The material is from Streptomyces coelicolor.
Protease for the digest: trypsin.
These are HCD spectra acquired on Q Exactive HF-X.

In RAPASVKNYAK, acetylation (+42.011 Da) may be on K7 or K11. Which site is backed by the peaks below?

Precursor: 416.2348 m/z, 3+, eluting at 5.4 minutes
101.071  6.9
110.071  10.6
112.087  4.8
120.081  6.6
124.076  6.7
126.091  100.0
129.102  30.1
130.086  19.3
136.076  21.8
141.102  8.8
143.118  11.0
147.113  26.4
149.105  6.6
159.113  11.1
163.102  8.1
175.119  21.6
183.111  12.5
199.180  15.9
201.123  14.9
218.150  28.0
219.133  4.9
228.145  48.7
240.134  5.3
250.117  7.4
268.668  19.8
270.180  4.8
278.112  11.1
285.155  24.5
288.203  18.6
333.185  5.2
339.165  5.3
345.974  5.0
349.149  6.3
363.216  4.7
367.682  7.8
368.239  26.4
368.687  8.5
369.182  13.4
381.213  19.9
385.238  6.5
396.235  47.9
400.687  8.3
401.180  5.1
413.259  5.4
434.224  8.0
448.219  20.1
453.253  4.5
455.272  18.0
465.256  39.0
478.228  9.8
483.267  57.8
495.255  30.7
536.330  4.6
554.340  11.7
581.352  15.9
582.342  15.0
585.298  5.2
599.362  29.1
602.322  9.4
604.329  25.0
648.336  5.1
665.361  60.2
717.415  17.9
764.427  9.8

The modification sits at K7, so the peptide is RAPASVK[Acetyl]NYAK. The signal assigned to y1 at 147.113, y2 at 218.150 and y4 at 495.255 is compatible with K7 and not with K11.

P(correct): 99%
Marked peaks:
imm(R-NH3)	112.09
imm(K(ac)-NH3)	126.09
y1-H2O	129.10
y1-NH3	130.09
imm(Y)	136.08
imm(K(ac))	143.12
y1	147.11
b3^2+	163.10
y2-NH3	201.12
y2	218.15
b2	228.15
internal APA	240.13
internal NY-CO	250.12
internal VK[Acetyl]	270.18
internal NY	278.11
internal K[Acetyl]N	285.16
y5^2+	333.19
internal NYA	349.15
a4	368.24
y3	381.21
b4	396.24
internal K[Acetyl]NY	448.22
a5	455.27
b5-H2O	465.26
y4-NH3	478.23
b5	483.27
y4	495.26
y5-NH3	648.34
y5	665.36
y6	764.43